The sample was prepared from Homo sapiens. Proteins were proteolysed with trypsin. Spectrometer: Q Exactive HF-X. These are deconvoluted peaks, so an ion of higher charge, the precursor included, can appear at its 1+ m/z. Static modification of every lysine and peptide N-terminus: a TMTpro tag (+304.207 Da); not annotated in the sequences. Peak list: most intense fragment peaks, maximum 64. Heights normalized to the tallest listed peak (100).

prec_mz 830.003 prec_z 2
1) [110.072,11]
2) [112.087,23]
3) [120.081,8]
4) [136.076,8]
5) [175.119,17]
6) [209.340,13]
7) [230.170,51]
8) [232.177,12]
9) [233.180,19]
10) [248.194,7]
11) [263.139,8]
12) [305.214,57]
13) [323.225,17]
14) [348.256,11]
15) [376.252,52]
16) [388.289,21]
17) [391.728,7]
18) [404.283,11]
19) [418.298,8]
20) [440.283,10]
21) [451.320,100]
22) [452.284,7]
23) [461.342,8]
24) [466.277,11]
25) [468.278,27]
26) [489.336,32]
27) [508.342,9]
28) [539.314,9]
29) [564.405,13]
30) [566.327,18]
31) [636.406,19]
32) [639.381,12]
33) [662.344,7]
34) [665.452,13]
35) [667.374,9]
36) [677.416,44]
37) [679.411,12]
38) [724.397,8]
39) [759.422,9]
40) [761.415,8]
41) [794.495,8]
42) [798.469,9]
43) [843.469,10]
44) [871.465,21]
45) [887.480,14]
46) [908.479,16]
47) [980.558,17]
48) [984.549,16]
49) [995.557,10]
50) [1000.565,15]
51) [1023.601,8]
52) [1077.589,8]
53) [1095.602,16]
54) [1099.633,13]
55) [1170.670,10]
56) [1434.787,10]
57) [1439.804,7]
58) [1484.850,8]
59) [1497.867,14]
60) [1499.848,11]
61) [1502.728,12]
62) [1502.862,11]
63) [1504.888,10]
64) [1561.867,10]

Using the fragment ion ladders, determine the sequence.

The precursor ion (m/z 830.003, charge 2+) has a neutral mass of 1657.991 Da.

y ions, from the C-terminus, starting at water plus a proton (19.018):
y1 451.320: +432.302 = K(+304.21)
y2 564.405: +113.085 = L/I
y3 665.452: +101.047 = T
y4 794.495: +129.043 = E
y6 1023.601: +229.106 = a gap consistent with Q + T
y7 1170.670: +147.069 = F
Last y ion to whole peptide (MH+): 488.33 = a gap consistent with A + L/I, after taking off the terminal +304.21

Here is the b series, read from the N-terminus and starting from a proton (1.007):
b1 376.252: +375.245 = A with the terminal +304.21
b2 489.336: +113.084 = L/I
b3 636.406: +147.070 = F
b 1095.602: +459.196 = residues not identified by this step
Subtract the last b ion from the whole peptide (MH+, less water): 545.39 = a gap consistent with K(+304.21) + L/I

So far the sequence reads ALF[gap 229.106]ETLK, with masses in place of the unread parts. Leu and Ile weigh the same, so both are written L.

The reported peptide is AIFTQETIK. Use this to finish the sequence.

229.106 = TQ (calculated 229.106)
The whole peptide comes to 1657.990 Da, against 1657.991 measured.

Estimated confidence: 99%
Fragment ions: {"immonium F": 120.08, "tag ion": 305.21, "a1": 348.26, "b1": 376.25, "y1": 451.32, "a2": 461.34, "b2": 489.34, "y2": 564.41, "b3": 636.41, "y3": 665.45, "y4": 794.50, "y6": 1023.60, "b7-H2O": 1077.59, "b7": 1095.60, "y7": 1170.67}